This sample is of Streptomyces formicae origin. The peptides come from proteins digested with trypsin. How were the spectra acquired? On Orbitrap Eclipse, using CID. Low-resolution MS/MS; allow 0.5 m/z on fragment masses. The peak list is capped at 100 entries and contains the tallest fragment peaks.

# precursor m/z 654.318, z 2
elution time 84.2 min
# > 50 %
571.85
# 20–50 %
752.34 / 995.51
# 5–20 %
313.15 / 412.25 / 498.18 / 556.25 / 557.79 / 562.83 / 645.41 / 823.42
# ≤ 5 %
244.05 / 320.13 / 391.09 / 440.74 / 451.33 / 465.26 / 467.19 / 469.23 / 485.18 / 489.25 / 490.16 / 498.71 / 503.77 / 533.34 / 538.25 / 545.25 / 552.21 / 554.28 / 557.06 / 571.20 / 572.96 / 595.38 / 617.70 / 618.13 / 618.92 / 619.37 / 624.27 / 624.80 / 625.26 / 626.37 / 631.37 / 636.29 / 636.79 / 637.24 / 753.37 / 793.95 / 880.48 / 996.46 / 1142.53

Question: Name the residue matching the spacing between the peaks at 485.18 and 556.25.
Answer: Difference 71.07, in line with alanine (A) (residue mass 71.04).

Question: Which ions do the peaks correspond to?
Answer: 313.15 = y2 +FF; 485.18 = y4 +GD; 556.25 = y5 +A; 752.34 = b4; 823.42 = b5 +A; 880.48 = b6 +G; 995.51 = b7 +D; 467.19 = y4-H2O; 538.25 = y5-H2O; 636.29 = b3-NH3; 645.41 = p-H2O++; 557.06 = y5 isotope; 753.37 = b4 isotope; 996.46 = b7 isotope

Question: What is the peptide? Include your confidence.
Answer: [TMTpro]-C[Carbamidomethyl]STVAGDFF (very high)

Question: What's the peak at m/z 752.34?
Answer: The peak at m/z 752.34 belongs to b4, i.e. the first 4 residues (CSTV), charge 1+.

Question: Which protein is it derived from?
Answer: O-methyltransferase, family 2 (KY5_6801, A0A291QJB7), residues 224 to 232.